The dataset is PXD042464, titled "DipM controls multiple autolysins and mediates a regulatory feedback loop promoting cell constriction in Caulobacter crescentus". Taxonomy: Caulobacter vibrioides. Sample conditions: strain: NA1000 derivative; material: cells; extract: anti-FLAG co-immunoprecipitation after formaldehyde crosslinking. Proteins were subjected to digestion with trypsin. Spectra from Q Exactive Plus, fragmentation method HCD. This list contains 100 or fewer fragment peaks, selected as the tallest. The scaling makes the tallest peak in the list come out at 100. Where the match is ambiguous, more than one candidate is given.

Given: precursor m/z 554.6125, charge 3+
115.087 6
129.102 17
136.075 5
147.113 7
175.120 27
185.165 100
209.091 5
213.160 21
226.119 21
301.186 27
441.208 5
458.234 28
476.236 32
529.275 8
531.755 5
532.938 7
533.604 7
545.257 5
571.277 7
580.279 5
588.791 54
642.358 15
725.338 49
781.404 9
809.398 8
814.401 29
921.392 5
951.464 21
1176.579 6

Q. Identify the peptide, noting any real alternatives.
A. VISGEPQHGDLAPADR
Confidence: 99%
Not ruled out: none found

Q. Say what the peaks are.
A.
175.120,y1 +R
458.234,y4 +PAD
529.275,y5 +A
642.358,y6 +L
814.401,y8 +GD
951.464,y9 +H
476.236,y9++
1176.579,y11 +PQ
588.791,y11++
725.338,y14++ +SGE
213.160,b2 +VI
441.208,y4-NH3
531.755,y10-NH3++
580.279,y11-NH3++
185.165,a2
226.119,PQ internal

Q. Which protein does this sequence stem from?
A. Holliday junction branch migration complex subunit RuvB (ruvB, B8H454), residues 4 to 19.

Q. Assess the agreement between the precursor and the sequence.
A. With a calculated m/z of 554.6129, the error comes to -0.7 ppm.

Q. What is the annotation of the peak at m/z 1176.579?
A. The identity of the m/z 1176.579 peak is y11: the last 11 residues (PQHGDLAPADR), charge 1+.

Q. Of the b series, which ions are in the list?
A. b2.